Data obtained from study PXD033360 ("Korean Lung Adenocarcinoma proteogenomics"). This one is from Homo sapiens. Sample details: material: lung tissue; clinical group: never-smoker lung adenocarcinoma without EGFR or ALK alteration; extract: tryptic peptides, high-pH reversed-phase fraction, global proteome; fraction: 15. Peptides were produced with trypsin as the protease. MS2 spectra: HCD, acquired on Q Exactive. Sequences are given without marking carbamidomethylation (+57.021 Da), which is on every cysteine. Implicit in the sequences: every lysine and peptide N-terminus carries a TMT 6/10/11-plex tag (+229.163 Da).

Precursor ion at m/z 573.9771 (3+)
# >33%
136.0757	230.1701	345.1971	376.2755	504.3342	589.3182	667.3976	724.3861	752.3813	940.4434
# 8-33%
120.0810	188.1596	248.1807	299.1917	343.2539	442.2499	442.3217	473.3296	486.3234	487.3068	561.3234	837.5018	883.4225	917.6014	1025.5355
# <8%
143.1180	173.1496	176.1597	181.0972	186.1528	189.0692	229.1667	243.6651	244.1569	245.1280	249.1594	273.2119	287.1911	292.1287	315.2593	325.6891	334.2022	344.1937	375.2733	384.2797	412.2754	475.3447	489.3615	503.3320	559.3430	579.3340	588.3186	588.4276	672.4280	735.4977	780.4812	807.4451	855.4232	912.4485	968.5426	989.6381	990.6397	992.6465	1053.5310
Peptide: DPFYMGLYQK 0.99
Modified residues: only the fixed ones
Calculated mass: 1718.9108 Da
Mass error: -0.7 ppm
Explained intensity: 81%
Bonds covered: 9 of 9
Protein: NAD-dependent malic enzyme, mitochondrial (ME2, P23368)
Assignments:
ion	m/z
imm(F)	120.08
imm(Y)	136.08
int. MG	189.07
tag ion	230.17
y2-17^2	244.16
int. PF	245.13
int. YQ	292.13
y3-17^2	325.69
y3^2	334.20
b1	345.20
y1	376.28
b2	442.25
y2-18	486.32
y2-17	487.31
y2	504.33
a3	561.32
b3	589.32
y3	667.40
a4	724.39
b4	752.38
y4	780.48
y5	837.50
a5	855.42
b5	883.42
a6	912.45
b6	940.44
y6	968.54
a7	1025.54
b7	1053.53